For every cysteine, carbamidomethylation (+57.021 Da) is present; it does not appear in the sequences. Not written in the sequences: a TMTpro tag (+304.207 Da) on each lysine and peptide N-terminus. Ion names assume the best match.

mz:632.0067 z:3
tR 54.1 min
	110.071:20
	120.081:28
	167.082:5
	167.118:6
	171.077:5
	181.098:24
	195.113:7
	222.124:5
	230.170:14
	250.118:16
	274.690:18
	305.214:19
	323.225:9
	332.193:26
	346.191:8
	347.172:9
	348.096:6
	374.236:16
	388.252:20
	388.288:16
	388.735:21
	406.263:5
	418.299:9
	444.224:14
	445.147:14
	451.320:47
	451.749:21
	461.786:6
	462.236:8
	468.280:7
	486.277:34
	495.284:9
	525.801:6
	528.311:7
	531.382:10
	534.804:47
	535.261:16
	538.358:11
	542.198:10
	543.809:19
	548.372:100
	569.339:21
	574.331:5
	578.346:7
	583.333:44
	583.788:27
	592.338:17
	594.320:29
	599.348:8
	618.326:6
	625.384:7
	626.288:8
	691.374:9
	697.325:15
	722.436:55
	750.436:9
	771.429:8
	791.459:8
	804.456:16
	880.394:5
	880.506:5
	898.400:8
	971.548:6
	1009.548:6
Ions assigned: y1 +K at 451.320, y2 +P at 548.372, y2++ at 274.690, y8++ at 599.348, b3 +S[+79.9663]PG at 626.288, b4 +A at 697.325, b6 +SN at 898.400, b3-H3PO4 at 528.311, b6-H2O at 880.394, Imm-F at 120.081, cleaved tag at 305.214
Likeliest peptide: S[+79.9663]PGASNFSTLPK (90%)
PTMs: phosphorylation on S1; Chemical formula: C69[13C]14H135N16[15N]4O27P; Monoisotopic mass: 1892.9894 Da; Error: +4.7 ppm; Intensity explained: 26%; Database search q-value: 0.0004; Protein match: Ubiquitin carboxyl-terminal hydrolase 15 (USP15, Q9Y4E8); Neutral mass: 1892.998 Da; Order taken from the database: S1-G3, S5-N6, F7-L10

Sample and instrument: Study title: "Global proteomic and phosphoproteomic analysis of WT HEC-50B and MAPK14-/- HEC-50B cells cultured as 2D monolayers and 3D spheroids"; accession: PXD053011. The sample originates from Homo sapiens. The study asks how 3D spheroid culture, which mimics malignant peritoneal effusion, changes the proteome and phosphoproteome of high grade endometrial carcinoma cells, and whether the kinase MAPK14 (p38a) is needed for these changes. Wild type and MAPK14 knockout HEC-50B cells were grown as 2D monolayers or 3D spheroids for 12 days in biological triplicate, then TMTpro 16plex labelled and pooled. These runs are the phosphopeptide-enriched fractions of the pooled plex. Conditions of this sample: strain: HEC-50B; material: cells; time: 12 days culture; extract: phosphopeptides (Fe-NTA enrichment); mixed conditions: wild type and MAPK14 knockout, 2D monolayer and 3D spheroid; fraction: 2. Proteins were proteolysed with trypsin. Instrument and fragmentation method: Orbitrap Exploris 480, HCD.